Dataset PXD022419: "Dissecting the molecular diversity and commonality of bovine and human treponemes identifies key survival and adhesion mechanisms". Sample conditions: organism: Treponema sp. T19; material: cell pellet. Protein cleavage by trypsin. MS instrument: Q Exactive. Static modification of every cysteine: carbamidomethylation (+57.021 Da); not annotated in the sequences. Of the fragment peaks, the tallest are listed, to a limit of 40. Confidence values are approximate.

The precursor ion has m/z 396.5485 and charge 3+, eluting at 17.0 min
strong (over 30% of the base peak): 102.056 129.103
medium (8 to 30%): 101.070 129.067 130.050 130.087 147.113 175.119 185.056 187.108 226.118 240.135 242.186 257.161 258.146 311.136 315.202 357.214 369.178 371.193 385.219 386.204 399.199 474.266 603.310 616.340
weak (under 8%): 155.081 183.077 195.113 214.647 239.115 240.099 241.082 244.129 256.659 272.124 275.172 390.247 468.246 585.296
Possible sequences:
1) LKDVEEAQQK (prob. 99%)
Mods: none; Calculated monoisotopic mass: 1186.6194 Da; Error: +3.6 ppm; Share of listed intensity explained: 61%; Backbone bonds with an ion: 6 of 9; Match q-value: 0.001; Measured neutral mass: 1186.624 Da
Fragment annotation:
129.103	y1-H2O
102.056	Imm-E
258.146	y2-NH3
386.204	y3-NH3
101.070	Imm-Q
130.087	y1-NH3
257.161	y2-H2O
147.113	y1
603.310	y5
357.214	b3
385.219	y3-H2O
474.266	y4
242.186	b2
275.172	y2
585.296	y5-H2O